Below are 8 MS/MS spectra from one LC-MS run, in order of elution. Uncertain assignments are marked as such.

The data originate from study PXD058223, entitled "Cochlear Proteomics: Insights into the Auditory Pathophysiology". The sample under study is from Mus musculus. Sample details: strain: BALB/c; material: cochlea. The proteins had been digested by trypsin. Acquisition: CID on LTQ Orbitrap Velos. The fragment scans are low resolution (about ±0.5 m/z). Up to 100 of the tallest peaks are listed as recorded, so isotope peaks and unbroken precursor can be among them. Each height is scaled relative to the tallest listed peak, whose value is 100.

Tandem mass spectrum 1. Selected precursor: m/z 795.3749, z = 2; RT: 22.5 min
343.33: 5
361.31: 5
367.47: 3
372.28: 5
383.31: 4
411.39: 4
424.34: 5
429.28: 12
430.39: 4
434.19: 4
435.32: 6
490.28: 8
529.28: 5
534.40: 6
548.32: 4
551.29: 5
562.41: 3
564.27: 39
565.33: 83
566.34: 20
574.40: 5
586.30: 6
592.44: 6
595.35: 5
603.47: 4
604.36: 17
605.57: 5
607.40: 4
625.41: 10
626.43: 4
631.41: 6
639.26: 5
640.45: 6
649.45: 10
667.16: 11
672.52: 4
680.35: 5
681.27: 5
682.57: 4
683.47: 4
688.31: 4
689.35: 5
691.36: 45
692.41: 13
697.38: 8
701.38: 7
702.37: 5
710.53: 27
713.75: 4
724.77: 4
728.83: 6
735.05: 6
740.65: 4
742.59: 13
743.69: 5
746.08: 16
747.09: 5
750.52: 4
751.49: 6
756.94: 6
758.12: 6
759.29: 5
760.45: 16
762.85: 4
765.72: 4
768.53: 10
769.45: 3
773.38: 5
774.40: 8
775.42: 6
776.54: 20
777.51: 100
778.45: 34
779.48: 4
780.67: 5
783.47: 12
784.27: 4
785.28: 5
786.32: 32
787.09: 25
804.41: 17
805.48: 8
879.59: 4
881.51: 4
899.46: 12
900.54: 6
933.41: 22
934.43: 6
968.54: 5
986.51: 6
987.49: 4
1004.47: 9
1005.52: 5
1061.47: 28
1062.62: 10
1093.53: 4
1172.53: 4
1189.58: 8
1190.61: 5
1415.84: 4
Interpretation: AVTEQGAELSNEE(cam)R
Confidence: 0.60
Next best: AVTEQGAELSNE(cam)ER, probability 0.15; none of these, probability 0.25
What each peak is, taking the likeliest candidate: y2 361.31, y3 490.28, b5 529.28, y4 604.36, b7-H2O 639.26, y5 691.36, y5 iso1 692.41, y12^2 710.53, y6 804.41, y6 iso1 805.48, b9-H2O 881.51, b9 899.46, b9 iso1 900.54, y7 933.41, y7 iso1 934.43, b10-H2O 968.54, y8 1004.47, y8 iso1 1005.52, y9 1061.47, y9 iso1 1062.62, y10-NH3 1172.53, y10 1189.58, y10 iso1 1190.61

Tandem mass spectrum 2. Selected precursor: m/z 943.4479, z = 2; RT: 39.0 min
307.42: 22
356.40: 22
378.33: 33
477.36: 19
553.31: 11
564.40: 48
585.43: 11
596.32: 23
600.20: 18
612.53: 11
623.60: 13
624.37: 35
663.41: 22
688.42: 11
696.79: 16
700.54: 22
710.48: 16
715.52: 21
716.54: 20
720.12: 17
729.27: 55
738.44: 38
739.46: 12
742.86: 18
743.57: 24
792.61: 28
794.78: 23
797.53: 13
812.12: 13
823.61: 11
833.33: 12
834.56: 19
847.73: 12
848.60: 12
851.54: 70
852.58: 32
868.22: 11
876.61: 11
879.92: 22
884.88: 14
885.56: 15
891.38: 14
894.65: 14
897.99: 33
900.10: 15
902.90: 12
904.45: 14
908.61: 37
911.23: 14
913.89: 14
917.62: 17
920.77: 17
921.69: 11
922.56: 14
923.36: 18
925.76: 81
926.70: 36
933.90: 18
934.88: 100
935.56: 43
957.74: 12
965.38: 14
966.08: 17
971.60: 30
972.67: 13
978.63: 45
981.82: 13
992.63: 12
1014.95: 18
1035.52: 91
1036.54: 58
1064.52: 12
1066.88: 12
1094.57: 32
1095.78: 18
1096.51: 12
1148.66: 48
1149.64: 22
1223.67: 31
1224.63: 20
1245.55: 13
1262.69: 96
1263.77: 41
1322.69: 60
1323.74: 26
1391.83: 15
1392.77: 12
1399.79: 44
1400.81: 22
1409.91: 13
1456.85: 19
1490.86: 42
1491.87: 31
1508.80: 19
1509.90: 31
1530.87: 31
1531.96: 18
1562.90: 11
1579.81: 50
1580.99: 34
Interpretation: (cam)-ANLMHNLGGEEVSVAC(cam)K
Confidence: 0.75
Next best: ANLMH(cam)NLGGEEVSVAC(cam)K, probability 0.05; none of these, probability 0.20
What each peak is, taking the likeliest candidate: b3 356.40, y3 378.33, y4 477.36, y5 564.40, a5 596.32, b5 624.37, y6 663.41, y13^2 700.54, a6 710.48, b6 738.44, b6 iso1 739.46, y7 792.61, a7 823.61, b7-NH3 834.56, b7 851.54, b7 iso1 852.58, b8 908.61, precursor-H2O^2 934.88, y9 978.63, y10 1035.52, y10 iso1 1036.54, b10 1094.57, y11 1148.66, y11 iso1 1149.64, b11 1223.67, b11 iso1 1224.63, y12 1262.69, y12 iso1 1263.77, b12 1322.69, b12 iso1 1323.74, b13-H2O 1391.83, b13-H2O iso1 1392.77, y13 1399.79, y13 iso1 1400.81, b14 1508.80, y14 1530.87, y14 iso1 1531.96, b15-NH3 1562.90, b15 1579.81, b15 iso1 1580.99

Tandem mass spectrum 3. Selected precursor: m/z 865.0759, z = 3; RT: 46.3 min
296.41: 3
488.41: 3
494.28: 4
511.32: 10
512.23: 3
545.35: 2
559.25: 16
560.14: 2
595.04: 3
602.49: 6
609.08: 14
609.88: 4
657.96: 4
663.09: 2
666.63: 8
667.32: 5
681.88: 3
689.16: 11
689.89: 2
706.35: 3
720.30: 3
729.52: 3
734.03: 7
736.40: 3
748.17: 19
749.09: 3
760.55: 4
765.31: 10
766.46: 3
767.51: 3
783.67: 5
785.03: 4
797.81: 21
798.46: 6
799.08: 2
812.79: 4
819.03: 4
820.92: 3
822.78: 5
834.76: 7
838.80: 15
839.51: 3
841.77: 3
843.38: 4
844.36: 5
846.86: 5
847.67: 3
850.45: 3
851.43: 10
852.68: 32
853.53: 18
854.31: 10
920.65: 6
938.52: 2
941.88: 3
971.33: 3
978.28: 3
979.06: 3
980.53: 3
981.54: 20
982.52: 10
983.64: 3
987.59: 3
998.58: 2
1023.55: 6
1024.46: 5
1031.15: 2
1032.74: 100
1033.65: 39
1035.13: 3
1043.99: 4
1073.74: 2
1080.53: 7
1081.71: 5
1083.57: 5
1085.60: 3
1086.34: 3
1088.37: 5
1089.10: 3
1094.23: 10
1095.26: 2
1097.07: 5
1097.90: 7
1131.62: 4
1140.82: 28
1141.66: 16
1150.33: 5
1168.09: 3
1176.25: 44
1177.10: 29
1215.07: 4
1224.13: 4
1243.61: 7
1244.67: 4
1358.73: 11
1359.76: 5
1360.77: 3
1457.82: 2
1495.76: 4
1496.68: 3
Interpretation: QIASEPQDEHVDYVESYNVIEK at M+1
Confidence: 0.98
Next best: none found
Modified residues: none
Share of listed intensity explained: 50%
What each peak is: y4 488.41, b5-H2O 511.32, y5 602.49, b11-H2O^2 609.08, b12-H2O^2 666.63, y12^2 729.52, b7-H2O 736.40, b13-H2O^2 748.17, y6 765.31, y6 iso1 766.46, b8-H2O 851.43, y7 852.68, y7 iso1 853.53, b9-H2O 980.53, y8 981.54, y8 iso1 982.52, b9 998.58, y17^2 1032.74, y9 1080.53, y9 iso1 1081.71, y18^2 1097.07, y19^2 1140.82, y20^2 1176.25, y10 1243.61, y10 iso1 1244.67, y11 1358.73, y11 iso1 1359.76, y12 1457.82

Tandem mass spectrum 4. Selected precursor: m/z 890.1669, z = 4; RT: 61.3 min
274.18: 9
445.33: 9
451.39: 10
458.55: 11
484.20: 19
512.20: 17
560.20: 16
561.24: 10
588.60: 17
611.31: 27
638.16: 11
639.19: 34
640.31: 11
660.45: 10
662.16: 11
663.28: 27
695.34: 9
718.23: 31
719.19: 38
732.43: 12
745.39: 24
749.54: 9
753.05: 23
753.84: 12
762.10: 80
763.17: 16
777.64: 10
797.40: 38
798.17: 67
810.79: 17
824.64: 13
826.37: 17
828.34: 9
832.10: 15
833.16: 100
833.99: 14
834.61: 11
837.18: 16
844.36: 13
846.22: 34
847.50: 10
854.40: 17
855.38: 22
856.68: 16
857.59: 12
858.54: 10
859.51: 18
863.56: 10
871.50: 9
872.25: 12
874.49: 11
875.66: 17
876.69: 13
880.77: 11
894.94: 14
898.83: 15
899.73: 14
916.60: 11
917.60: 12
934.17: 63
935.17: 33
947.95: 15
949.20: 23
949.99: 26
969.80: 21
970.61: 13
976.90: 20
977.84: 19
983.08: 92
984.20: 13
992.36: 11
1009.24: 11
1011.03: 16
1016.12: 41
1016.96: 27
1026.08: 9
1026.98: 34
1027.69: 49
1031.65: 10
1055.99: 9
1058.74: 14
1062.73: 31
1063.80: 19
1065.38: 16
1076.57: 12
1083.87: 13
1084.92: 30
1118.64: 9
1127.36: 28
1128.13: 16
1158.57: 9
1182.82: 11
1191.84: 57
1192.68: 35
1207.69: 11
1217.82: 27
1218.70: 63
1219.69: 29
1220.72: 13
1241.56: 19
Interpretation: C(cam)FGFVTYSNVEEADAAMAASPHAVDGNTVELKR at M+1
Confidence: 0.25
Next best: C(cam)FGFVTYSN(deam)VEEADAAMAASPHAVDGNTVELKR, probability 0.20; none of these, probability 0.55
What each peak is, taking the likeliest candidate: b4 512.20, b5 611.31, y6 745.39, y14^2 762.10, y15^2 797.40, y16^2 833.16, y7 859.51, y8 916.60, y18^2 934.17, y19^2 969.80, y29^3 1016.12, y20^2 1026.98, y9 1031.65, y21^2 1062.73, b9 1076.57, y23^2 1191.84

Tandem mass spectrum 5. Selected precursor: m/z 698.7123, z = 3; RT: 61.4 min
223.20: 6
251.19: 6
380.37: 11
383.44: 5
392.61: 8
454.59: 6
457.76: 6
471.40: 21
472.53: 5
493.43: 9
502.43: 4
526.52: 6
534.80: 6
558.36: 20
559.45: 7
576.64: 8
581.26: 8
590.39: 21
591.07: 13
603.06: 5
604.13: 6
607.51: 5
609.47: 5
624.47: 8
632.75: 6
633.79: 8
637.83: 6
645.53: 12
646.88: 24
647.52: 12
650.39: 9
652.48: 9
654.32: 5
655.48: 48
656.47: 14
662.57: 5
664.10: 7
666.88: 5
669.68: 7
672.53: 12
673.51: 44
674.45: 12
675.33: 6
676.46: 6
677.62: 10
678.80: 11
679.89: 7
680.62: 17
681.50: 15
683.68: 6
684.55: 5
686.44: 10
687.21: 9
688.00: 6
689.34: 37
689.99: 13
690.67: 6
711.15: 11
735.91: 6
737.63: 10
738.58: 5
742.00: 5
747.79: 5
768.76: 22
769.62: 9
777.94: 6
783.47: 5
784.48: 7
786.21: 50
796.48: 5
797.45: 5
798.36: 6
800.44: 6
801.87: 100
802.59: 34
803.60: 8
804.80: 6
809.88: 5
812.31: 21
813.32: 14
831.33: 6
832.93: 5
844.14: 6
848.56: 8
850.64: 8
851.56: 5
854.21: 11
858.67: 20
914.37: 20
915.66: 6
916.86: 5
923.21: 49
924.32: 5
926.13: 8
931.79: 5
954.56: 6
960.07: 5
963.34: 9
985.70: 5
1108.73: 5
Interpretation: PAVDKLLLEEALQDSPQAR at M+1
Confidence: 0.90
Next best: none found
Modified residues: none
Share of listed intensity explained: 30%
What each peak is: b4 383.44, y4 471.40, y4 iso1 472.53, y9^2 or b5-H2O 493.43, y5 558.36, y5 iso1 559.45, b11^2 590.39, b6 624.47, b12^2 646.88, y6-H2O 655.48, y6-H2O iso1 656.47, y6 673.51, y6 iso1 674.45, y12^2 678.80, b13^2 711.15, b7 737.63, b7 iso1 738.58, b14^2 768.76, b15^2 812.31, b8 850.64, b8 iso1 851.56, y17^2 963.34, y9 985.70, b10 1108.73

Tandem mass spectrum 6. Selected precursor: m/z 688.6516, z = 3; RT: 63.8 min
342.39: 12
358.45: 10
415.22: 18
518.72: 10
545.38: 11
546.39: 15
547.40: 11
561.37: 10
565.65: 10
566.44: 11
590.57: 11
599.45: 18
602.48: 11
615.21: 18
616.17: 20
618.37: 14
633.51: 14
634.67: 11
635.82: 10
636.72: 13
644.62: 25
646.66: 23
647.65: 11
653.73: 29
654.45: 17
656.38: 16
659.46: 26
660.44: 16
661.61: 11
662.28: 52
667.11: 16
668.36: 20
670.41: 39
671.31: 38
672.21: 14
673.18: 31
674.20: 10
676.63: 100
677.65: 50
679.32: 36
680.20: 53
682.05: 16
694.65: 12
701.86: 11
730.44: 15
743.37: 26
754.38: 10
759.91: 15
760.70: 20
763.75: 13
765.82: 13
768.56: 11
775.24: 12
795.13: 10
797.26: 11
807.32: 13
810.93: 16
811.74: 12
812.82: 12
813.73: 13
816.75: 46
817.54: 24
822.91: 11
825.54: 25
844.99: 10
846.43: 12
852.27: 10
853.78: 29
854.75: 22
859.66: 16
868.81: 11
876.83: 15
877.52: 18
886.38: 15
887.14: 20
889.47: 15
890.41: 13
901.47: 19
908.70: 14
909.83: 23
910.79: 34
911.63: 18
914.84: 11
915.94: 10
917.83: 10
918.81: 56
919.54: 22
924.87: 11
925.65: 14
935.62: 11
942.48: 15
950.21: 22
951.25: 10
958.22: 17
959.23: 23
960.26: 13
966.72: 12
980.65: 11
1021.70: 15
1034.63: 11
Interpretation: YFDSFGD(cam)LSSASAIMGNPK
Confidence: 0.20
Next best: YFD(cam)SFGDLSSASAIMGNPK, probability 0.10; (cam)-YFDSFGDLSSASAIMGNPK, probability 0.10; none of these, probability 0.60
What each peak is, taking the likeliest candidate: y4 415.22, b9^2 545.38, y5 546.39, y6 659.46, y7 730.44, b14^2 759.91, b15^2 825.54, y17^2 877.52, b7 889.47, b17^2 910.79

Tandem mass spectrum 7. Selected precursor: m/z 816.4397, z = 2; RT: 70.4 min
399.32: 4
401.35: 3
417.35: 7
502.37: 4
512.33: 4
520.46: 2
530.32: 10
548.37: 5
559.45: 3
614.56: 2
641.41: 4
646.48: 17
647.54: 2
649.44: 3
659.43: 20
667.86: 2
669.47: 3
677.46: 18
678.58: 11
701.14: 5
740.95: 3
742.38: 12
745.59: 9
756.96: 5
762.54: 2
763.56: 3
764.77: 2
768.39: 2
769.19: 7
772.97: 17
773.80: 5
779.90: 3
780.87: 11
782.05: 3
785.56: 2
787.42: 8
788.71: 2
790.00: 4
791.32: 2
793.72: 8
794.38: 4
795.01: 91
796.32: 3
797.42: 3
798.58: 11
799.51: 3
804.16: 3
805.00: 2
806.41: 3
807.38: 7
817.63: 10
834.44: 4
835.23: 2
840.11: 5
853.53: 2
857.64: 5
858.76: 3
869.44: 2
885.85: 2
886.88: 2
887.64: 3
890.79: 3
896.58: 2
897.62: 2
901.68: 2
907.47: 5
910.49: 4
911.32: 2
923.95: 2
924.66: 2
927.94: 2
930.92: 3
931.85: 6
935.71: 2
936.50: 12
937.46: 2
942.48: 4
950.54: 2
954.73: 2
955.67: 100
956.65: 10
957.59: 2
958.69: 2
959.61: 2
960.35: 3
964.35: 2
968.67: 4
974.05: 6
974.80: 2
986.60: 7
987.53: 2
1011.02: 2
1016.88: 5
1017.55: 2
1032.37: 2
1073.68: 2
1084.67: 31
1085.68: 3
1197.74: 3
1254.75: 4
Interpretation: EFTGLEPIVSD(cam)VIR
Confidence: 0.70
Next best: none of these, probability 0.30
What each peak is: b4-H2O 417.35, a5 520.46, b5-H2O 530.32, b5 548.37, y4 559.45, y5 646.48, y5 iso1 647.54, a6 649.44, b6-H2O 659.43, b6 677.46, y6 745.59, b8-H2O 869.44, b8 887.64, y8 955.67, y8 iso1 956.65, b9-H2O 968.67, b9 986.60, b9 iso1 987.53, b10 1073.68, y9 1084.67, y9 iso1 1085.68, y10 1197.74, y11 1254.75

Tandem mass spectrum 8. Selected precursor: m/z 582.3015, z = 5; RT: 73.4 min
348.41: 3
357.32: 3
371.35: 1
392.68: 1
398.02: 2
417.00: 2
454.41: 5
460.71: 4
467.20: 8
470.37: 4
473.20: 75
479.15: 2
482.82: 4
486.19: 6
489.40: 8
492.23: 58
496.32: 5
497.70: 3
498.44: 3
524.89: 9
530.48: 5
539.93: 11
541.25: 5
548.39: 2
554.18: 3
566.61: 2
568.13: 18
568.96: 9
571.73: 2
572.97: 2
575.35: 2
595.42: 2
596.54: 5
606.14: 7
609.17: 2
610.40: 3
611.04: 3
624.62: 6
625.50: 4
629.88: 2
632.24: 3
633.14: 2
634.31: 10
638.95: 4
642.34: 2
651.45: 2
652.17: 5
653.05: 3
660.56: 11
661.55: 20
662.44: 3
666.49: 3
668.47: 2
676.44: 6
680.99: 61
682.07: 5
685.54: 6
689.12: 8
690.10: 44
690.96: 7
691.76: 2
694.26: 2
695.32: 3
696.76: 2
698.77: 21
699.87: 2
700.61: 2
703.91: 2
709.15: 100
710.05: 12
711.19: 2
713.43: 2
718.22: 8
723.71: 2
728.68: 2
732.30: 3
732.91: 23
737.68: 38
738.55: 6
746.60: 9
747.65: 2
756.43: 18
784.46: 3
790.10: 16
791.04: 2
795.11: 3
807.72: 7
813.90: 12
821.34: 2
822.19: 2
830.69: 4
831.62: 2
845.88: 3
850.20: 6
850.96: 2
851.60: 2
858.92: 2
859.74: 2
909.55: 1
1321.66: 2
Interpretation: none found